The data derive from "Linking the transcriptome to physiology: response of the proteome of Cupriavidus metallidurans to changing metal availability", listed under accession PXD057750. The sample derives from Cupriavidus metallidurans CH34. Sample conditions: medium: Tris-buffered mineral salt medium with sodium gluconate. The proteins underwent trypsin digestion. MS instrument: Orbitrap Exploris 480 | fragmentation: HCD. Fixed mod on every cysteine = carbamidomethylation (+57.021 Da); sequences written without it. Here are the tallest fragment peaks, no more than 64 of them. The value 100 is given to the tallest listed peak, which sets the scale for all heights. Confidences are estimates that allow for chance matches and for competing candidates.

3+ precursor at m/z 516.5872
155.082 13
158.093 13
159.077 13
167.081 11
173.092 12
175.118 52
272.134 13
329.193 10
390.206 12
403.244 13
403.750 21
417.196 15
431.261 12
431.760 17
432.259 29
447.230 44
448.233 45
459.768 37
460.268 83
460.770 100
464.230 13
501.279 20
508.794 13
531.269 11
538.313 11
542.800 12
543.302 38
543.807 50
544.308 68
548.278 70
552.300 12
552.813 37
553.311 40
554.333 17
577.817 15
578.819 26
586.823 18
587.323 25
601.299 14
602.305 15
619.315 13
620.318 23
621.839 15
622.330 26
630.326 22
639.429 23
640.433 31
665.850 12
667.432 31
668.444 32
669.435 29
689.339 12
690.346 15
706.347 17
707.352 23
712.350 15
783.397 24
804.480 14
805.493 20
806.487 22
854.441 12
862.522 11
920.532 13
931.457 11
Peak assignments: 175.118: y1 +R, 464.230: y4 +AAM[Oxidation], 553.311: b5, 783.397: b7 +TE, 854.441: b8 +A, 158.093: y1-NH3, 329.193: y3-CH4SO, 501.279: y5-CH4SO, 630.326: y6-CH4SO, 931.457: y9-CH4SO
Call: LDRPATEAETAAM[Oxidation]R
How sure: probable, 90%
Chemical formula: C62H106N20O24S; Monoisotopic mass: 1546.7410 Da; Error: -0.8 ppm; Matched intensity: 14%; Backbone bonds with an ion: 5 of 13; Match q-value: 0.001; Organism: Cupriavidus metallidurans; Neutral mass: 1546.740 Da; Residues the ladder does not order: L1-A5, T6-E7, E9-T10, A11-M13